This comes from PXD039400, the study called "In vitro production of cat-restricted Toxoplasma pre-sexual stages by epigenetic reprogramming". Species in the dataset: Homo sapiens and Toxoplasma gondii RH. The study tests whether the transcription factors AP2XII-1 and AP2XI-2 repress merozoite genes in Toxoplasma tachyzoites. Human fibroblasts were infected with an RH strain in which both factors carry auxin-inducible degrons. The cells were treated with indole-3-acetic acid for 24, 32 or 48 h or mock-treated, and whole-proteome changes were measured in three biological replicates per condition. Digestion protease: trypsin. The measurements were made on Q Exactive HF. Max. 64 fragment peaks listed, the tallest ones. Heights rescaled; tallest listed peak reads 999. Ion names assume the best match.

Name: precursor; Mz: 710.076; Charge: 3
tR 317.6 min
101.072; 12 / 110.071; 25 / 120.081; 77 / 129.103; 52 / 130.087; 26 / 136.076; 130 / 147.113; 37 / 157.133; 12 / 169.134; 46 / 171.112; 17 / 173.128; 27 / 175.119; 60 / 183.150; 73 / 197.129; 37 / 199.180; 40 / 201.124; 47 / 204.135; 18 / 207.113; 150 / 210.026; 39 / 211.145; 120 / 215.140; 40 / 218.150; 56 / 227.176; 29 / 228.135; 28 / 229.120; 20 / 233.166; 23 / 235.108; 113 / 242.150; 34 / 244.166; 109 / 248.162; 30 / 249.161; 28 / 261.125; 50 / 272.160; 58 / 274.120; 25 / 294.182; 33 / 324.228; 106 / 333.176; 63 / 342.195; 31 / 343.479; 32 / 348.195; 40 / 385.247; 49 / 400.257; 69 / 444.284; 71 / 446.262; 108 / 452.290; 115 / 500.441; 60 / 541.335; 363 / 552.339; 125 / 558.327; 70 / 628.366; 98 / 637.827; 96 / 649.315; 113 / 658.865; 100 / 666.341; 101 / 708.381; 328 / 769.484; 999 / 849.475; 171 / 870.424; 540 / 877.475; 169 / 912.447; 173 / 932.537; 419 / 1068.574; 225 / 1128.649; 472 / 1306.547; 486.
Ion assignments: y1 at 147.113 | y2 at 218.150 | y3 at 333.176 | y4 at 446.262 | y7 at 769.484 | y7 2+ at 385.247 | y8 at 932.537 | y10 at 1128.649 | b2 at 235.108 | b3 at 348.195 | b5 at 558.327 | y1-H2O at 129.103 | y1-NH3 at 130.087 | y2-NH3 at 201.124 | y5-H2O at 541.335 | a2 at 207.113 | PV-CO internal at 169.134 | LP-CO internal at 183.150 | PV internal at 197.129 | LI-CO internal at 199.180 | LP internal at 211.145 | LI internal at 227.176 | LD internal at 229.120 | IQ internal at 242.150 | YP internal at 261.125 | LPL internal at 324.228 | PLIQ internal at 452.290 | PLILD internal at 552.339 | Imm-Q at 101.072 | Imm-Y at 136.076
Sequences that fit: {"AYLPLIQNSPVYPLILDAK": "99%"}
Mods: none
Molecular formula: C102H162N22O27
Protein match: phenylalanine--tRNA ligase (BN1205_050870, A0A125YXZ8)
Organism: Toxoplasma gondii
Order not fixed by the main ion series: A1-Y2, P4-L5, I6-S9, P10-V11, P13-I15